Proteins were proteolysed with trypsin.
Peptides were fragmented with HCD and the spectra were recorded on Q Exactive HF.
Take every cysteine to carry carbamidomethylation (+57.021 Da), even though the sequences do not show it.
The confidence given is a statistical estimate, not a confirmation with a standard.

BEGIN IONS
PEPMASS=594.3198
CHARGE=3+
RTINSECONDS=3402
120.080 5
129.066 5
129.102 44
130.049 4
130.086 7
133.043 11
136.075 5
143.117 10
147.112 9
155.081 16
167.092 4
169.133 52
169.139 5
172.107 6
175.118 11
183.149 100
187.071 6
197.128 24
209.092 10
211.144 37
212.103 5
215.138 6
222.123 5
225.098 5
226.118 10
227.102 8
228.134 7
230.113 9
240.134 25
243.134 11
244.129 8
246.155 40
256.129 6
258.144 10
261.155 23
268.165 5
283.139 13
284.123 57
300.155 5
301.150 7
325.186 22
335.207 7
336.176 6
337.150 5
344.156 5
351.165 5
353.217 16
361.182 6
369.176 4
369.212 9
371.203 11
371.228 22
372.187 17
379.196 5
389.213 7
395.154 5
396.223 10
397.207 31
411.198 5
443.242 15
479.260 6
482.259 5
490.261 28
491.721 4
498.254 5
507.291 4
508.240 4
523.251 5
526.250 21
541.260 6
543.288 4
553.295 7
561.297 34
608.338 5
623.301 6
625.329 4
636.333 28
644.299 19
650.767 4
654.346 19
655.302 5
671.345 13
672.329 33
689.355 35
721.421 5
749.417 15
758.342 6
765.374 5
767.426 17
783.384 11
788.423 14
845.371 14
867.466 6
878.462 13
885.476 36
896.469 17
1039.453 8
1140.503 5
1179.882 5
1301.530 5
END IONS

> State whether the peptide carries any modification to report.
None to report.

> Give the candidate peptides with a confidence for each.
EKLPGELEPVQATQNK
P(correct): 99%

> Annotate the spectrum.
129.102 = y1-H2O, 130.086 = y1-NH3, 147.112 = y1, 240.134 = b2-H2O, 244.129 = y2-NH3, 258.144 = b2, 261.155 = y2, 268.165 = internal LPG, 283.139 = internal QAT-H2O, 284.123 = internal PGE, 300.155 = internal GEL, 301.150 = internal QAT, 325.186 = internal PVQ, 336.176 = y6-H2O++, 344.156 = internal TQN, 353.217 = b3-H2O, 371.203 = y3-H2O, 371.228 = b3, 372.187 = y3-NH3, 389.213 = y3, 396.223 = internal PVQA, 397.207 = internal LPGE, 443.242 = y8++, 490.261 = y4, 507.291 = b5-H2O, 526.250 = internal PGELE, 543.288 = y5-H2O, 561.297 = y5, 623.301 = internal PGELEP, 625.329 = internal PVQATQ, 636.333 = b6-H2O, 654.346 = b6, 671.345 = y6-H2O, 672.329 = y6-NH3, 689.355 = y6, 749.417 = b7-H2O, 767.426 = b7, 788.423 = y7, 867.466 = y8-H2O, 878.462 = b8-H2O, 885.476 = y8, 896.469 = b8

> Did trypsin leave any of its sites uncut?
1 missed, following K2.